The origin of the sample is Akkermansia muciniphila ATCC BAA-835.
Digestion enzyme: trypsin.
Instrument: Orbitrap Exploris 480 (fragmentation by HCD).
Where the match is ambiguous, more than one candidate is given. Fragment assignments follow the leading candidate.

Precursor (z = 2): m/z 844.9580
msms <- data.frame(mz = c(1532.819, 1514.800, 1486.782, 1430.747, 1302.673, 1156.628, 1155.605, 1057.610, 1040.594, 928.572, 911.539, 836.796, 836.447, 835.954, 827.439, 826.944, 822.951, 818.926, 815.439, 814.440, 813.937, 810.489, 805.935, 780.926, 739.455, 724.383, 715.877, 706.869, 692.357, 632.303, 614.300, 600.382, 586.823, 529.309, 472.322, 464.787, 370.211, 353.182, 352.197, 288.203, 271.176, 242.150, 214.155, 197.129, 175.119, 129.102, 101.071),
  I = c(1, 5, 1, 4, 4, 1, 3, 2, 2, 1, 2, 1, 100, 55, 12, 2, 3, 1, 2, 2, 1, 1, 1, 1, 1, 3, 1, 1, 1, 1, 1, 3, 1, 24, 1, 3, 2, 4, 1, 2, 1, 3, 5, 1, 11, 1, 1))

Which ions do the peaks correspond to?
836.45 p-NH3 2+ | 835.95 p-H2O 2+ | 529.31 y9 2+ | 175.12 y1 | 214.16 a2 | 1514.80 b13 | 1302.67 y11-NH3 | 353.18 b3-NH3 | 1430.75 y12-NH3 | 464.79 y8 2+ | 1155.61 y10-NH3 | 242.15 b2 | 600.38 y5 | 724.38 y12 2+ | 1057.61 y9 | 370.21 b3 | 911.54 y8-NH3 | 288.20 y2 | 780.93 y13 2+ | 472.32 y4 | 271.18 y2-NH3 | 810.49 y7-NH3 | 739.46 y6-NH3 | 586.82 y10 2+ | 101.07 a1 | 928.57 y8 | 632.30 b5 | 352.20 b3-H2O | 692.36 b12-H2O 2+ | 715.88 y12-NH3 2+

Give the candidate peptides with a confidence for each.
QIQFDETARQALLR
Assignment confidence: near certain
Not ruled out: none close

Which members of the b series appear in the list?
b2, b3, b5 and b13.

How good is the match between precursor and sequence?
Expected m/z 844.9576; deviation +0.5 ppm.

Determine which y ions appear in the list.
y1, y2, y4, y5, y8, y9, y10, y12 and y13.

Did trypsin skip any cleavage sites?
The chain stayed uncut after R9, which makes 1.